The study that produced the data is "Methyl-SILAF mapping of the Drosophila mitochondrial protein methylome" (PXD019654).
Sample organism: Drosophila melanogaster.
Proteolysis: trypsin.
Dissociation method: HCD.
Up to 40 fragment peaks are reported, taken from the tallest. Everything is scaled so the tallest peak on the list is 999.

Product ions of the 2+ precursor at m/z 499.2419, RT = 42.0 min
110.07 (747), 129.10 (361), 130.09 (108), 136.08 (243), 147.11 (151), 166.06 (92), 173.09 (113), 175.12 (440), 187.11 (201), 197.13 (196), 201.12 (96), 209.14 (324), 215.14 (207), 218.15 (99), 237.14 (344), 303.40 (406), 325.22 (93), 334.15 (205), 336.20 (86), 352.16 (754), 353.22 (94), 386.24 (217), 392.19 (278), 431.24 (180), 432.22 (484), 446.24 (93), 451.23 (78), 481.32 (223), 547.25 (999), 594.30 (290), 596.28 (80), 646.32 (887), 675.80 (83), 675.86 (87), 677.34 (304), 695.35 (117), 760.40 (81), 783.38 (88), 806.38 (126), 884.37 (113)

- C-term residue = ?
  The residue is arginine (R).

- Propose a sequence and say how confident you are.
  DVHVN(+0.98)GAER [almost certain]

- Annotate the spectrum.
  110.07	imm H
175.12	y(1)
187.11	a(2)
209.14	int(VH-CO)
237.14	int(VH)
334.15	b(3)-H2O
336.20	int(VHV)
352.16	b(3)
392.19	y(7)++
432.22	y(4)
451.23	b(4)
547.25	y(5)
646.32	y(6)
783.38	y(7)

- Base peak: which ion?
  The ion at m/z 547.25 is y(5), corresponding to the last 5 residues (NGAER), charge 1+.

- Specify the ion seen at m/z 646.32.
  Peak at m/z 646.32, assigned y(6): the last 6 residues (VNGAER), charge 1+.

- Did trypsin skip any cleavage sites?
  There are none.